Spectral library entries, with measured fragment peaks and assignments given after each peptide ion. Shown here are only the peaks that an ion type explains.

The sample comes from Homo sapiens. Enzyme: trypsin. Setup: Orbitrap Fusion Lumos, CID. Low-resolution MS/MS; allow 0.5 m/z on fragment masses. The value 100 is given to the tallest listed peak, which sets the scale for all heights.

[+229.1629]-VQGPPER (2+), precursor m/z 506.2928
175.1	38	y1
301.2	20	a1
329.3	41	b1
384.1	11	y3-NH3
429.3	5	a2
457.3	52	b2
480.3	7	y4-H2O
481.2	9	y4-NH3
496.2	5	b3-H2O
497.4	47	precursor-H2O^2
514.3	57	b3
515.2	6	b3 iso1
538.2	4	y5-NH3
555.3	29	y5
611.4	21	b4
665.3	6	y6-H2O
666.2	11	y6-NH3
683.3	56	y6
684.3	4	y6 iso1
809.5	9	a6
837.5	100	b6
838.5	8	b6 iso1
ID confidence: 0.99

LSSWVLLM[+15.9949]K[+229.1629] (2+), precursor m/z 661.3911
376.3	51	y1
446.2	5	a4
456.2	7	b4-H2O
474.1	6	b4
523.2	88	y2
524.2	8	y2 iso1
545.3	11	a5
555.3	25	b5-H2O
561.3	16	y7^2
573.3	30	b5
636.4	83	y3
637.4	11	y3 iso1
652.4	23	precursor-H2O^2
686.3	22	b6
749.5	100	y4
750.5	10	y4 iso1
771.5	6	a7
799.5	28	b7
848.5	32	y5
928.4	6	b8-H2O
946.5	20	b8
ID confidence: 0.99

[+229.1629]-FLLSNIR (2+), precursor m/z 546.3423
271.1	16	y2-NH3
377.1	49	b1
462.4	21	a2
489.3	48	y4
490.3	56	b2
537.1	64	precursor-H2O^2
602.3	34	y5
603.3	54	b3
690.5	18	b4
698.5	18	y6-NH3
715.4	69	y6
716.5	16	y6 iso1
804.5	100	b5
917.5	32	b6
ID confidence: 0.99

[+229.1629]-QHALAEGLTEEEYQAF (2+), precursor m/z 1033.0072
566.3	5	b3
679.4	8	b4
705.1	15	b11^2
750.4	8	b5
751.3	5	b5 iso1
769.7	52	b12^2
851.4	39	a6 or b13^2
879.5	10	b6
880.5	7	b6 iso1
915.5	100	y7
936.7	5	b7
1049.7	8	b8
1150.6	5	b9
1279.6	4	b10
1408.8	4	b11
1700.8	3	b13
ID confidence: 0.99

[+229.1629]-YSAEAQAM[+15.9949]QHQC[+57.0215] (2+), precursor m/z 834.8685
289.2	7	y2-H2O
307.1	5	y2
393.3	7	b1
444.2	16	y3
680.3	16	b4
681.8	32	b10^2
719.2	7	y5
745.9	100	b11^2
751.4	12	b5
790.3	10	y6
826.2	31	precursor-H2O^2
879.5	20	b6
950.5	19	b7
989.3	8	y8
1097.7	17	b8
1225.5	22	b9
1226.6	6	b9 iso1
1276.5	7	y11
1362.6	14	b10
ID confidence: 0.99